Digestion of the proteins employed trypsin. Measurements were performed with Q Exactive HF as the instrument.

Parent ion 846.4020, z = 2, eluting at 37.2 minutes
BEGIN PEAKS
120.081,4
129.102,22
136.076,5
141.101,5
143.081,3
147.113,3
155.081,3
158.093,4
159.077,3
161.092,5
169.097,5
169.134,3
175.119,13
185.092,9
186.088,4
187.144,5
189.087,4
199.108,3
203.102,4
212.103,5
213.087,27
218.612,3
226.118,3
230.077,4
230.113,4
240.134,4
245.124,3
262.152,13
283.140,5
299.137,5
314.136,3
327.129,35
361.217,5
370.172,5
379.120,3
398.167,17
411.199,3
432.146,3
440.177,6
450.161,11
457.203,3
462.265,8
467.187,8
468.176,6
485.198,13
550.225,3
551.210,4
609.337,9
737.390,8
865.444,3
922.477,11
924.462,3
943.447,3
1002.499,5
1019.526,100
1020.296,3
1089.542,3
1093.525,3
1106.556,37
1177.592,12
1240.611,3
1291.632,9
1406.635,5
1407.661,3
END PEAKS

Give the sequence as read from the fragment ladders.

The precursor at m/z 846.4020 with charge 2+ has a neutral mass of 1690.789 Da.

Starting from water plus a proton (19.018), the y series reads from the C-terminus:
y1 175.119: +156.101 = R
y2 262.152: +87.033 = S
y3 361.217: +99.065 = V
y4 462.265: +101.048 = T
y5 609.337: +147.072 = F
y6 737.390: +128.053 = Q
y7 865.444: +128.054 = Q
y8 922.477: +57.033 = G
y9 1019.526: +97.049 = P
y10 1106.556: +87.030 = S
y11 1177.592: +71.036 = A
y12 1291.632: +114.040 = N
Step from the last y ion to MH+: 400.16 = unidentified residues

From these steps alone: [400.16 Da]NASPGQQFTVSR.

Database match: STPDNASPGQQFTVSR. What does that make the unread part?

- STPD: calculated 400.159, observed 400.16
Whole peptide: calculated 1690.791 Da, measured 1690.789.

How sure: almost certain, 99%
Peaks accounted for: immonium F (120.081); int(PG) (155.081); y(1)-NH3 (158.093); int(AS) (159.077); a(2) (161.092); y(1) (175.119); int(SP) (185.092); int(NA) (186.088); b(2) (189.087); int(TP) (199.108); int(PD) (213.087); int(DN) (230.077); y(2)-NH3 (245.124); y(2) (262.152); int(PGQ) (283.140); int(TPD) (314.136); int(PDN) (327.129); y(3) (361.217); int(NASP) (370.172); int(PDNA) (398.167); int(PGQQ) (411.199); y(4) (462.265); int(PDNAS) (485.198); y(5) (609.337); y(6) (737.390); y(7) (865.444); y(8) (922.477); y(9)-NH3 (1002.499); y(9) (1019.526); y(10)-NH3 (1089.542); y(10) (1106.556); y(11) (1177.592); y(12) (1291.632)